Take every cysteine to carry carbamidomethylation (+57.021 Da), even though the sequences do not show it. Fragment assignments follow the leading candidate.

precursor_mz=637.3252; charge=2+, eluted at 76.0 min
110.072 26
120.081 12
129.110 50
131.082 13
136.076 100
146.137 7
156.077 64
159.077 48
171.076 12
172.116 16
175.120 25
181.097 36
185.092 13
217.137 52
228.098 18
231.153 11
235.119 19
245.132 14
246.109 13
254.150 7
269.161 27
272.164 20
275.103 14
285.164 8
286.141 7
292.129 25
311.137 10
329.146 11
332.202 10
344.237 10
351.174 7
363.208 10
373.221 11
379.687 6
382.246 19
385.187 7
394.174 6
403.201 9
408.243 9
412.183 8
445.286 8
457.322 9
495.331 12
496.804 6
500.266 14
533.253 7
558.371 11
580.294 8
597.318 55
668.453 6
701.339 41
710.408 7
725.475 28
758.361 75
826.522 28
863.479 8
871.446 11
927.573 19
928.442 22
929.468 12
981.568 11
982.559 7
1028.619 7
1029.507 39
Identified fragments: y1 +R at 175.120; y3 +PT at 373.221; y4 +C at 533.253; y6 +PA at 701.339; y6(2+) at 351.174; y7 +G at 758.361; y7(2+) at 379.687; y8 +L at 871.446; y10 +TG at 1029.507; b2 +ML at 245.132; b4 +TG at 403.201; b4-H2O at 385.187; a2 at 217.137
Assignment: MLTGLGPACPTR, probability 99%
Modified residues: only the fixed ones; Chemical formula: C53H92N16O16S2; Monoisotopic mass: 1272.6319 Da; Precursor mass error: +3.1 ppm; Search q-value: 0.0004; From protein: Microtubule-associated protein 1A (MAP1A, P78559); Organism: Homo sapiens; Measured neutral mass: 1272.636 Da

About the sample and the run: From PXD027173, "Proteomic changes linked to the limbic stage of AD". The sample derives from Homo sapiens. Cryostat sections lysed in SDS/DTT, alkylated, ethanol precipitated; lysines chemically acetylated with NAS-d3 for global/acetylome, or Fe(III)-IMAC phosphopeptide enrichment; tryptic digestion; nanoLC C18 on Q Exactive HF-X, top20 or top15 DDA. Conditions of this sample: material: brain tissue, entorhinal cortex; clinical group: Alzheimer's disease (Braak stage III-IV); extract: NAS-d3 chemical acetylation, unenriched peptides (global proteome and acetylome). The proteins were cleaved with trypsin. MS2 fragmentation method: HCD.